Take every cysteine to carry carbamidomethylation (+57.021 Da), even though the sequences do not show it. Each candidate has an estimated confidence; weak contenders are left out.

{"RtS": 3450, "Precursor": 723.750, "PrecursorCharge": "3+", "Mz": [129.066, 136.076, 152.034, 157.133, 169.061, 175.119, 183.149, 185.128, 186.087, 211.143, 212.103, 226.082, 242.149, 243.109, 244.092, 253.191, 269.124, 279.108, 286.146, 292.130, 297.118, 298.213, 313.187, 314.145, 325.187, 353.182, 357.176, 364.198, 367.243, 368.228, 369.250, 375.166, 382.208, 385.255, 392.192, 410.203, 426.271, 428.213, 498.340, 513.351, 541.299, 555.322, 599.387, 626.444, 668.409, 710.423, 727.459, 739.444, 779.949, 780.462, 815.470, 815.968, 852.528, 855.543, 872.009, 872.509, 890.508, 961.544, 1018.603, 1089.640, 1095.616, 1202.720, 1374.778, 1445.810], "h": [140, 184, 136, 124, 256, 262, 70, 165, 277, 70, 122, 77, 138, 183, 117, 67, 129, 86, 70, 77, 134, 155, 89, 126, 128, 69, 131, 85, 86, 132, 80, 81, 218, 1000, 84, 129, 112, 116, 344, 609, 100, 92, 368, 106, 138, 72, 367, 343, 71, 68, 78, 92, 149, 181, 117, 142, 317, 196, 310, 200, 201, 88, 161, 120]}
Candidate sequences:
1. KGQGAILALAGDLAYQTLPLR (confident)
Mods: none | Theoretical neutral mass: 2168.2317 Da | Share of listed intensity explained: 54% | Bond coverage: 11 of 20 | Source protein: Lck-interacting transmembrane adapter 1 (LIME1, Q9H400)
Assigned peaks: y1 +R at 175.119; y3 +PL at 385.255; y4 +L at 498.340; y5 +T at 599.387; y7 +YQ at 890.508; y8 +A at 961.544; b6 at 555.322; b7 +L at 668.409; b8 +A at 739.444; b9 +L at 852.528; b12 +AGD at 1095.616; y3-H2O at 367.243; y3-NH3 at 368.228; y6-NH3 at 710.423; internal GA at 129.066; internal AI-CO at 157.133; internal LP-CO at 183.149; internal AI at 185.128; internal GQ at 186.087; internal LP at 211.143; internal GAI at 242.149; internal GQG at 243.109; internal AGD at 244.092; internal YQ at 292.130; internal AIL at 298.213; internal ALAG at 313.187; internal GQGA at 314.145; internal LAGD at 357.176; internal AILA at 369.250; immonium Y at 136.076

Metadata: Derived from Homo sapiens. Fragmentation used: HCD.